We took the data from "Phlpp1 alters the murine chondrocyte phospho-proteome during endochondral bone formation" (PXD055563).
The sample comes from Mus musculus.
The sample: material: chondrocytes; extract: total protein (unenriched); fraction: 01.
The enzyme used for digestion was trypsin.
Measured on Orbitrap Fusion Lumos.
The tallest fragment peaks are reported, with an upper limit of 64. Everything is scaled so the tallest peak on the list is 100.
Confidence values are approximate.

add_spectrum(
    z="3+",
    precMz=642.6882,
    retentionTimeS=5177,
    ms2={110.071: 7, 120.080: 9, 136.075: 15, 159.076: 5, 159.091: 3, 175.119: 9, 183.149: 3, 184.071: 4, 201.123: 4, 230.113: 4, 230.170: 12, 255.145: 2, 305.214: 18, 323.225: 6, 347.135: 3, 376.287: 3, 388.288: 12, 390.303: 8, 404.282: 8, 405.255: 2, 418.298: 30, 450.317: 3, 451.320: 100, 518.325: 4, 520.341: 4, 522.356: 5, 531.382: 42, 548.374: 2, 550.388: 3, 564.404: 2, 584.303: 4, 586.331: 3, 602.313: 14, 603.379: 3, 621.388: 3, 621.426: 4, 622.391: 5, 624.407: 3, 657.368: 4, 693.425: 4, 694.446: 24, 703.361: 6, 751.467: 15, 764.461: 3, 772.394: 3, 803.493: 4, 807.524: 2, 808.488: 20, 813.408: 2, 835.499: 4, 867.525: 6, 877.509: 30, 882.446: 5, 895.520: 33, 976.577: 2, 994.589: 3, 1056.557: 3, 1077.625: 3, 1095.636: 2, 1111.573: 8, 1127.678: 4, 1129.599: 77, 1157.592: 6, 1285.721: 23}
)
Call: [TMTpro]-IIYGGSVTGATC[Trioxidation]K[TMTpro] [0.90]
Formula: C71[13C]14H142N16[15N]4O27S | Monoisotopic mass: 1925.0425 Da | Precursor mass error: +0.1 ppm | Bond coverage: 11 of 12 | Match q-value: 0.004 | Source protein: Triosephosphate isomerase (Tpi1, P17751) | Taxon: Mus musculus | Observed mass: 1925.043 Da | Residues whose order the peaks leave open: G9-A10
Ions assigned: 451.320 (y1), 602.313 (y2), 703.361 (y3), 418.298 (b1), 531.382 (b2), 694.446 (b3), 751.467 (b4), 808.488 (b5), 895.520 (b6), 994.589 (b7), 1095.636 (b8), 584.303 (y2-H2O), 813.408 (y5-H2O), 877.509 (b6-H2O), 976.577 (b7-H2O), 1077.625 (b8-H2O), 390.303 (a1), 867.525 (a6), 159.076 (internal-TG), 201.123 (internal-VT), 230.113 (internal-TGA), 136.075 (imm Y), 305.214 (whole tag)